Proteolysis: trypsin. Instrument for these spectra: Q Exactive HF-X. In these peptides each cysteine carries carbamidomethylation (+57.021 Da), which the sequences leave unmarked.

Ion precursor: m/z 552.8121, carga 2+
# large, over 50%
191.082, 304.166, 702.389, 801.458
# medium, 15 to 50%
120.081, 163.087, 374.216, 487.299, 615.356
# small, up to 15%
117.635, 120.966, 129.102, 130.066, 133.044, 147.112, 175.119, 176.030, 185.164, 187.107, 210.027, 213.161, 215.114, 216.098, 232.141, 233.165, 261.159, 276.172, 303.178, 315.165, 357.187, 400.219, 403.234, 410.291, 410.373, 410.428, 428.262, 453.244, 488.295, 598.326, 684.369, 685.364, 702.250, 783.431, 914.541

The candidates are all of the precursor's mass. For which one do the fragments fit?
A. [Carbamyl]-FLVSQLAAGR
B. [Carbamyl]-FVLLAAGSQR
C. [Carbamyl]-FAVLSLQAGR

The answer is A. Compare the matched b and y ions: 12 for A, 6 for B and 5 for C.

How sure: fairly confident, 90%
Fragment assignments:
ion	m/z
immonium F	120.08
a1	163.09
y1	175.12
int(LV-CO)	185.16
int(VS)	187.11
b1	191.08
int(LV)	213.16
y2-NH3	215.11
int(SQ)	216.10
y2	232.14
a2	276.17
y3	303.18
b2	304.17
int(VSQ)	315.17
y4-NH3	357.19
y4	374.22
int(SQLA)	400.22
b3	403.23
y5	487.30
y6-NH3	598.33
y6	615.36
y7-NH3	685.36
y7	702.39
y8	801.46
y9	914.54